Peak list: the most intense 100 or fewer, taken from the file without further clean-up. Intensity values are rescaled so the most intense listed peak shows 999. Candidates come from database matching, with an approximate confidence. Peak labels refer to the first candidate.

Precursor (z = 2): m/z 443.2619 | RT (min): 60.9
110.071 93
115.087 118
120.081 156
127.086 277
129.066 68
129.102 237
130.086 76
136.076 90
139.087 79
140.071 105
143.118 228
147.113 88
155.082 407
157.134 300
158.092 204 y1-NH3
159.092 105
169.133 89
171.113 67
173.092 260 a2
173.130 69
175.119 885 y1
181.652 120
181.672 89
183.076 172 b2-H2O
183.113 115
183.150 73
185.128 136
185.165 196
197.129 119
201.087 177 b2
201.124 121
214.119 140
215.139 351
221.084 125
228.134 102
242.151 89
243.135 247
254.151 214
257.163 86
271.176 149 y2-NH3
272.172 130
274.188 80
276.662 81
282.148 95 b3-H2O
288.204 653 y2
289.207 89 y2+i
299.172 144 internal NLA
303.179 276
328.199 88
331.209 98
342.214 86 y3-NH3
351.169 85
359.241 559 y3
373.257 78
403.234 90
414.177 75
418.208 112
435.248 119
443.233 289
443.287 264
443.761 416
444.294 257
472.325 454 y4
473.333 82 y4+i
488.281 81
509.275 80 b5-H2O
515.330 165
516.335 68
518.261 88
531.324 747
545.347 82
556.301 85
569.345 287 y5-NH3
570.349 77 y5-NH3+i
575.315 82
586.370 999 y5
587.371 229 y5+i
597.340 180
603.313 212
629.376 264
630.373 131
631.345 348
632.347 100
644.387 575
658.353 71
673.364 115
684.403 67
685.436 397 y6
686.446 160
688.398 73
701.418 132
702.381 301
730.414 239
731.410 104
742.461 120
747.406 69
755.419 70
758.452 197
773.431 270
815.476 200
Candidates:
* EAVNLALR, 0.99
Modified residues: none
Elemental formula: C38H68N12O12
Monoisotopic mass: 884.5080 Da
Cleavages seen: 6 of 7
Protein: Uncharacterized protein Rv0634A (Rv0634A, P9WKS5)
Location: 41-48
Organism: Mycobacterium tuberculosis
Observed mass: 884.509 Da
Residues whose order the peaks leave open: E1-A2

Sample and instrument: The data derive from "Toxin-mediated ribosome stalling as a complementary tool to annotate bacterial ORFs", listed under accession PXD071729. Sample organism: Mycobacterium tuberculosis H37Rv. Proteolytic enzyme: trypsin. Data acquired on Orbitrap Eclipse.